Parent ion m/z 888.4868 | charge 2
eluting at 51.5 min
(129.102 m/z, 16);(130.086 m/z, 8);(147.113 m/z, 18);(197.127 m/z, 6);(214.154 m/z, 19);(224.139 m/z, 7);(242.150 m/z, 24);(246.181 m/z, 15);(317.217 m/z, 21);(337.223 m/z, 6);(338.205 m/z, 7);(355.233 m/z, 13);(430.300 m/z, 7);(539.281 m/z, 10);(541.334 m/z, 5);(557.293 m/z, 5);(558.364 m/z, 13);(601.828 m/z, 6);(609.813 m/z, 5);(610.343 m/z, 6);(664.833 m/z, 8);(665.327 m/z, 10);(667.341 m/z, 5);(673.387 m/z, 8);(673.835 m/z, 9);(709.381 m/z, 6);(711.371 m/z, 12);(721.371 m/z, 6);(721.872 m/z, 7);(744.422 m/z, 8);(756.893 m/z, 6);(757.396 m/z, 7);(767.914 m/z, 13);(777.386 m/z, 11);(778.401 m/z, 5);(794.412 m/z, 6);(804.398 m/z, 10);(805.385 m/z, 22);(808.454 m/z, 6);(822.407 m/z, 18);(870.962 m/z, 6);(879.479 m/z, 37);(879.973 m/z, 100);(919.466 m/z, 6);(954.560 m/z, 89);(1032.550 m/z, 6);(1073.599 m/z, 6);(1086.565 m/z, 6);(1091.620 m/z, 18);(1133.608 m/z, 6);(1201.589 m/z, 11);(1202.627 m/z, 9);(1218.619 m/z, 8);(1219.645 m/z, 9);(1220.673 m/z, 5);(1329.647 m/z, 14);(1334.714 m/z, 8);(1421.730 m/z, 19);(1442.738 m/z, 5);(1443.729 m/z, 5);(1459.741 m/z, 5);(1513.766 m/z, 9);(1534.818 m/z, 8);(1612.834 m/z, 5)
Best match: QLISDQHPLADQIAVK 0.99
Monoisotopic mass: 1774.9577 Da
Precursor error: +0.7 ppm
Matched intensity: 91%
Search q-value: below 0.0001
Neutral mass: 1774.959 Da
Ions assigned:
mz,ion
147.11,y1
246.18,y2
317.22,y3
430.30,y4
558.36,y5
673.39,y6
744.42,y7
954.56,y9
1091.62,y10
610.34,y11(2+)
1334.71,y12
1421.73,y13
711.37,y13(2+)
1534.82,y14
767.91,y14(2+)
242.15,b2
355.23,b3
557.29,b5
822.41,b7
919.47,b8
1032.55,b9
1218.62,b11
609.81,b11(2+)
673.84,b12(2+)
1459.74,b13
129.10,y1-H2O
130.09,y1-NH3
541.33,y5-NH3
1073.60,y10-H2O
601.83,y11-NH3(2+)
224.14,b2-H2O
337.22,b3-H2O
338.21,b3-NH3
539.28,b5-H2O
667.34,b6-H2O
804.40,b7-H2O
805.39,b7-NH3
1086.57,b10-NH3
1201.59,b11-NH3
1329.65,b12-NH3
664.83,b12-H2O(2+)
665.33,b12-NH3(2+)
1442.74,b13-NH3
721.37,b13-H2O(2+)
721.87,b13-NH3(2+)
1513.77,b14-NH3
756.89,b14-H2O(2+)
757.40,b14-NH3(2+)
1612.83,b15-NH3
214.15,a2
794.41,a7
879.48,parent-H2O(2+)
879.97,parent-NH3(2+)
1443.73,b13-NH3 isotope

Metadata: The sample was prepared from Nasonia vitripennis. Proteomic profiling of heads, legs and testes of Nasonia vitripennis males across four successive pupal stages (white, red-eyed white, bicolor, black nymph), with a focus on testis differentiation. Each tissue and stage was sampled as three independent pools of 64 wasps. For digestion, trypsin was used. MS/MS acquired on Q Exactive HF.